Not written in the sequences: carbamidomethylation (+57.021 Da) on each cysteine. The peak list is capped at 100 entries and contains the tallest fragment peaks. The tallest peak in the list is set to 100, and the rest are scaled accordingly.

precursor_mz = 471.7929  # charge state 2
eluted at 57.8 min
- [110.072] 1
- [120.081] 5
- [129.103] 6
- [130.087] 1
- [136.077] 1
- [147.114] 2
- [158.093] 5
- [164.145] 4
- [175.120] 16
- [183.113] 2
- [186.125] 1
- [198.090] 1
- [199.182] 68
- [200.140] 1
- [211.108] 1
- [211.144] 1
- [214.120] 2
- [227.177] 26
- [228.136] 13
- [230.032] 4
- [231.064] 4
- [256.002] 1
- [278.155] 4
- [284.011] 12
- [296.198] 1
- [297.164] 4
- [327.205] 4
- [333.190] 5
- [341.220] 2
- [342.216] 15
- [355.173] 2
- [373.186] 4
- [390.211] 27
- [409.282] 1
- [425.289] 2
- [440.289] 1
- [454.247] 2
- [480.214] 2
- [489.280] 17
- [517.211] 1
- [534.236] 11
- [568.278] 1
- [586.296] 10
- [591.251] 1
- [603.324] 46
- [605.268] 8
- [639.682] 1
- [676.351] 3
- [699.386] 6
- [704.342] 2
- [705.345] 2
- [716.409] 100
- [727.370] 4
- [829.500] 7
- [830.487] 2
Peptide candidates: {"IIINVGGTR": "secure, 99%"}
Mods: none; Molecular formula: C41H75N13O12; Theoretical neutral mass: 941.5658 Da; Error: +5.8 ppm; Explained intensity: 76%; Cleavages seen: 7 of 8; Protein match: Voltage-gated potassium channel KCNC4 (KCNC4, Q03721); Protein positions: 38-46; Organism: Homo sapiens; Precursor neutral mass: 941.571 Da; Order not fixed by the main ion series: G7-T8
Fragment ions: y1 (175.12), y3 (333.19), y4 (390.21), y5 (489.28), y6 (603.32), y7 (716.41), y8 (829.50), b2 (227.18), y1-NH3 (158.09), y4-NH3 (373.19), y6-NH3 (586.30), y7-NH3 (699.39), a2 (199.18), internal NV-CO (186.13), internal IN-CO (200.14), internal NV (214.12), internal IN (228.14), internal INV (327.21), internal IIN (341.22), internal IINV (440.29)

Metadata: Sample organism: Homo sapiens. Enzymatic digestion was performed using trypsin. Peptides were fragmented with HCD.